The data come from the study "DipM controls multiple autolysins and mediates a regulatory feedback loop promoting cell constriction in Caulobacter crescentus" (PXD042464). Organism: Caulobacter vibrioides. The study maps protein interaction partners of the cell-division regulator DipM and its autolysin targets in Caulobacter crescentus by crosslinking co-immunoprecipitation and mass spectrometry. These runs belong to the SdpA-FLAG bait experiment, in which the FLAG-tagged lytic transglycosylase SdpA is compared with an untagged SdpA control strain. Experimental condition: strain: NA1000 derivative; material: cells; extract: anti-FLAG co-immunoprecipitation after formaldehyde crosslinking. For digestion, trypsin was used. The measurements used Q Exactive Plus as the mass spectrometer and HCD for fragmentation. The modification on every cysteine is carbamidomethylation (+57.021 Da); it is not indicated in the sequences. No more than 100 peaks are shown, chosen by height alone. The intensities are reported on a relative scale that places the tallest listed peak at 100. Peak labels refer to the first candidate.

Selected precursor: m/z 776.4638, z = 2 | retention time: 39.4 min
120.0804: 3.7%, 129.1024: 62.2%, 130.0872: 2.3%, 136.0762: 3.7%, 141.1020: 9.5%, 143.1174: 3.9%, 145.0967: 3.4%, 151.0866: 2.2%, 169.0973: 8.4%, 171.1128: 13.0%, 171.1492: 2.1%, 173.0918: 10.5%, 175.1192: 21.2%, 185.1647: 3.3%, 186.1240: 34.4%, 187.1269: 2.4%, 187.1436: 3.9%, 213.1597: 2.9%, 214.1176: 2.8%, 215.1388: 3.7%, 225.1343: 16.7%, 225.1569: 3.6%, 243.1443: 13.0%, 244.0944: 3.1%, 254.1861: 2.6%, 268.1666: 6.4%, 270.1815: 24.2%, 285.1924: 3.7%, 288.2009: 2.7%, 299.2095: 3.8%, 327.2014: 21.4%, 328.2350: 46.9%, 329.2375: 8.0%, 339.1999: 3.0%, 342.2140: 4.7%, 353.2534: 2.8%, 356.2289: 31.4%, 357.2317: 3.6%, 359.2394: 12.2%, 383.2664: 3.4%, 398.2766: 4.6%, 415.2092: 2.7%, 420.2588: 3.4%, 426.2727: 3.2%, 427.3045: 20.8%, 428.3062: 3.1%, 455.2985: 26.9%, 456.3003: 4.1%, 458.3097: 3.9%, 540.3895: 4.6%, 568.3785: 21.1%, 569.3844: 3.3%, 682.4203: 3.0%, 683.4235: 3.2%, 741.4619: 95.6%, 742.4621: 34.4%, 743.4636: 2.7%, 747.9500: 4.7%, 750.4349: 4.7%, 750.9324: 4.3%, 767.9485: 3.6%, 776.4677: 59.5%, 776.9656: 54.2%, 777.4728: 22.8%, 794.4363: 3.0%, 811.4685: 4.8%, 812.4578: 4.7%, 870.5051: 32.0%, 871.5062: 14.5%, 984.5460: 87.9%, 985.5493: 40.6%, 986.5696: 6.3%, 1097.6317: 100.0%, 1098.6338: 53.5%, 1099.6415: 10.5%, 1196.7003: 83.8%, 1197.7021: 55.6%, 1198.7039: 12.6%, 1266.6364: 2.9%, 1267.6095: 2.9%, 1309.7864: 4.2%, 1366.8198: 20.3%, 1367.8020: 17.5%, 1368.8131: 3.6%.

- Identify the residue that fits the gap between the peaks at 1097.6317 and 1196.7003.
  The spacing comes out at 99.0686. That corresponds to valine (V), residue mass 99.0684.

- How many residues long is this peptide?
  15 residues long.

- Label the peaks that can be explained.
  - 143.1174: internal-GI-CO
- 169.0973: b2-NH3
- 171.1128: internal-GI
- 175.1192: y1
- 185.1647: internal-IV-CO
- 186.1240: b2
- 187.1269: b2 13C
- 213.1597: internal-IV
- 225.1343: b3-H2O
- 243.1443: b3
- 244.0944: internal-NE
- 270.1815: internal-GIV
- 288.2009: y2
- 299.2095: internal-KGI
- 327.2014: internal-VLN
- 328.2350: a4
- 329.2375: a4 13C
- 339.1999: b4-NH3
- 342.2140: y3-NH3
- 356.2289: b4
- 357.2317: b4 13C
- 359.2394: y3
- 383.2664: internal-GIVL
- 398.2766: internal-KGIV
- 427.3045: a5
- 428.3062: a5 13C
- 455.2985: b5
- 456.3003: b5 13C
- 458.3097: y4
- 540.3895: a6
- 568.3785: b6
- 569.3844: b6 13C
- 682.4203: b7
- 741.4619: y7
- 742.4621: y7 13C
- 743.4636: y7 13C2
- 747.9500: y14(2+)
- 767.9485: prec-NH3(2+)
- 776.4677: prec(2+)
- 776.9656: prec(2+) 13C
- 777.4728: prec(2+) 13C2
- 794.4363: b8-NH3
- 811.4685: b8
- 870.5051: y8
- 871.5062: y8 13C
- 984.5460: y9
- 985.5493: y9 13C
- 1097.6317: y10
- 1098.6338: y10 13C
- 1099.6415: y10 13C2
- 1196.7003: y11
- 1197.7021: y11 13C
- 1198.7039: y11 13C2
- 1309.7864: y12
- 1366.8198: y13

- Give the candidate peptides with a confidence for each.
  {"GKGIVLNEPSVVALR": "99%"}

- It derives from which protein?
  Cell shape-determining protein MreB (mreB, A0A0H3C7V4), residues 28 to 42.